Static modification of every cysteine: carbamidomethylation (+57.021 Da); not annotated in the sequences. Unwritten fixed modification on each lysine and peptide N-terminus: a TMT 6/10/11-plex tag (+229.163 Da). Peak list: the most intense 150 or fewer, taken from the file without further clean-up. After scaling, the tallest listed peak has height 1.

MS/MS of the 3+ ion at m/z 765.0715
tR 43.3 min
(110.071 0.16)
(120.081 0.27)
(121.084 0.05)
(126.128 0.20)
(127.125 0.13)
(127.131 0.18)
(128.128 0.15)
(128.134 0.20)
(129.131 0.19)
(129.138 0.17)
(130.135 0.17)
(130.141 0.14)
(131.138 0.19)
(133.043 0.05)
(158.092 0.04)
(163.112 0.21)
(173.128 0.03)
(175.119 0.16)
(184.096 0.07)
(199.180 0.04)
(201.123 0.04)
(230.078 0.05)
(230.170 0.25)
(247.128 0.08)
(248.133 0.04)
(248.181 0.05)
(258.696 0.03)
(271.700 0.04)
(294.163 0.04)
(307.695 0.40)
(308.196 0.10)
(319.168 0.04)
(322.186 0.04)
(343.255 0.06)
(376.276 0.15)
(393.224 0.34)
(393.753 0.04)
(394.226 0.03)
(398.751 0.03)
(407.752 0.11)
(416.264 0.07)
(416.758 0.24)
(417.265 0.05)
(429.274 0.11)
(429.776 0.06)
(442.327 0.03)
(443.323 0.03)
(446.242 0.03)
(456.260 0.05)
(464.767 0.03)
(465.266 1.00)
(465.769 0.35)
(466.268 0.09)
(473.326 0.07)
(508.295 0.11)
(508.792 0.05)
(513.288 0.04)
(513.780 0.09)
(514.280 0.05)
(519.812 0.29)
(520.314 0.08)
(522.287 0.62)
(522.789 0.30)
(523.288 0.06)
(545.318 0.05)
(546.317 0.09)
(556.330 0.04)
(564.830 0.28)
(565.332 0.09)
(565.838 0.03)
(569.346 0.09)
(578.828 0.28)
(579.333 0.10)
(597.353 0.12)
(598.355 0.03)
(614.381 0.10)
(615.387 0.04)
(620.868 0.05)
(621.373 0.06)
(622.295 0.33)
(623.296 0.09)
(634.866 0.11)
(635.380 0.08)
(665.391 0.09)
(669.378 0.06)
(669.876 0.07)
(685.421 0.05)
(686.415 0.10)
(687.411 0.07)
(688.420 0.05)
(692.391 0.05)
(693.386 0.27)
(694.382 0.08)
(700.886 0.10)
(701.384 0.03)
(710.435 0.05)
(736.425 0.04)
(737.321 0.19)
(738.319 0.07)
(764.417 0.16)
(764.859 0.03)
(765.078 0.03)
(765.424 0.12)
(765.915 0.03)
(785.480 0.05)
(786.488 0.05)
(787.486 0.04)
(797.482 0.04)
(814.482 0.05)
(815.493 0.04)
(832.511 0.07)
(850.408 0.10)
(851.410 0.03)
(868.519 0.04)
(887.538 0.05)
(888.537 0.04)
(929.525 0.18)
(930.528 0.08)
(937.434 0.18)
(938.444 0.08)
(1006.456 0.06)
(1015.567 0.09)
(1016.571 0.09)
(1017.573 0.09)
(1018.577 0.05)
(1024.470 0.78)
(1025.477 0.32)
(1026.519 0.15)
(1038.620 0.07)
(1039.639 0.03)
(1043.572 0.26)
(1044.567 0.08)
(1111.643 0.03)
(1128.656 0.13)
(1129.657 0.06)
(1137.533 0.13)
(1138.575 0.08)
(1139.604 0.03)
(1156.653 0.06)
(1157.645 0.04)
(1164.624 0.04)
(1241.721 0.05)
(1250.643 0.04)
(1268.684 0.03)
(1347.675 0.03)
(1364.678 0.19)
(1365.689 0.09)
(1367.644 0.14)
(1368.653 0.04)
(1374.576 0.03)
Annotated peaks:
- y1, 175.119
- y2, 322.186
- y3, 393.224
- y5, 622.295
- y6, 737.321
- y7, 850.408
- y8, 937.434
- y9, 1024.470
- y11, 1250.643
- y12, 1364.678
- b3, 614.381
- b3²⁺, 307.695
- b5²⁺, 407.752
- b6, 929.525
- b6²⁺, 465.266
- b7, 1043.572
- b7²⁺, 522.287
- b8, 1156.653
- b8²⁺, 578.828
- y1-NH3, 158.092
- y9-H2O, 1006.456
- b3-NH3, 597.353
- b4-NH3, 710.435
- b5-H2O²⁺, 398.751
- b6-H2O²⁺, 456.260
- b7-H2O²⁺, 513.288
- b7-NH3²⁺, 513.780
- b10-H2O²⁺, 669.876
- a7, 1015.567
- a8, 1128.656
- internal LS-CO, 173.128
- internal LS, 201.123
- internal N[+0.9840]N, 230.078
- F immonium, 120.081
- cleaved tag, 230.170
- reporter, 126.128
- reporter, 127.125
- reporter, 127.131
- reporter, 128.128
- reporter, 128.134
- reporter, 129.131
- reporter, 129.138
- reporter, 130.135
- reporter, 130.141
- reporter, 131.138
- F immonium isotope, 121.084
- b3²⁺ isotope, 308.196
- y3 isotope, 394.226
- b6²⁺ isotope, 465.769
- b6²⁺ 2nd isotope, 466.268
- b7-NH3²⁺ isotope, 514.280
- b7²⁺ isotope, 522.789
- b7²⁺ 2nd isotope, 523.288
- b8²⁺ isotope, 579.333
- b3-NH3 isotope, 598.355
- b3 isotope, 615.387
- y5 isotope, 623.296
- y6 isotope, 738.319
- y7 isotope, 851.410
- b6 isotope, 930.528
- y8 isotope, 938.444
- a7 isotope, 1016.571
- a7 2nd isotope, 1017.573
- a7 3rd isotope, 1018.577
- y9 isotope, 1025.477
- b7 isotope, 1044.567
- a8 isotope, 1129.657
- y12 isotope, 1365.689
Ranked matches:
1. RIDLSN[+0.9840]NLISSIDNDAFR (confidence 0.98)
Elemental formula: C95[13C]4H162N27[15N]O34; Explained intensity: 64%; Bond coverage: 13 of 17; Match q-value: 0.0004; From protein: Opticin (OPTC, Q9UBM4); Residues: 181-198; Protein's organism: Homo sapiens; Neutral mass: 2292.193 Da

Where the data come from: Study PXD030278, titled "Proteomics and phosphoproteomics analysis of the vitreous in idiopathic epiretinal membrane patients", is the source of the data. The sample comes from Homo sapiens. Conditions of this sample: material: vitreous humor. Digestion was done with trypsin. Mass spectrometer: Orbitrap Exploris 480. Fragmentation method: HCD.